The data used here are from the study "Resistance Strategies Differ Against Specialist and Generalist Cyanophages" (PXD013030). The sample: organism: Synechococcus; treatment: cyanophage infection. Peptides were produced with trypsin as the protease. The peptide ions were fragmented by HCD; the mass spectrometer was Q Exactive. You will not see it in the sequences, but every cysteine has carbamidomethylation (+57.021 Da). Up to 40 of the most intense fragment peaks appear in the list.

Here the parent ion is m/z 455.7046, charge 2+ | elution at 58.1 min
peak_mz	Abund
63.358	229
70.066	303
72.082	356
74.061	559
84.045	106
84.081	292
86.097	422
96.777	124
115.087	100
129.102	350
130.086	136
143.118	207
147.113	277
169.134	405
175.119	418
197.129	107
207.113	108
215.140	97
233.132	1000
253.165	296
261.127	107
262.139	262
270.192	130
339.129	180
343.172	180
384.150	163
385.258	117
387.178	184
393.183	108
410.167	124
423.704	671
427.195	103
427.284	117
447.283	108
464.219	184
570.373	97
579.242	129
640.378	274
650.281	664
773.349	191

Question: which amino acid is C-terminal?
K, lysine.

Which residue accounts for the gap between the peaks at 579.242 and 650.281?
The peaks are 71.039 apart, matching alanine (A) with residue mass 71.037.

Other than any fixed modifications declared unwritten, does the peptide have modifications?
Yes, the peptide carries oxidation on M1.

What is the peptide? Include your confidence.
M[Oxidation]IADAMDK, probability 0.99

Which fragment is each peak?
233.132  a2+
423.704  p-CH4SO++
650.281  y6+
86.097  imm L/I
129.102  y1-H2O+
84.081  imm K-NH3
147.113  y1+
262.139  y2+
464.219  y4+
130.086  y1-NH3+
579.242  y5+
393.183  y3+
197.129  b2-CH4SO+
261.127  b2+

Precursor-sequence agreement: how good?
Computed m/z 455.7041, giving +1.2 ppm error.

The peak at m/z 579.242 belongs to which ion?
The ion at m/z 579.242 is y5+, corresponding to the last 5 residues (DAMDK), charge 1+.

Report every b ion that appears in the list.
b2.

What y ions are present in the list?
y1, y2, y3, y4, y5 and y6.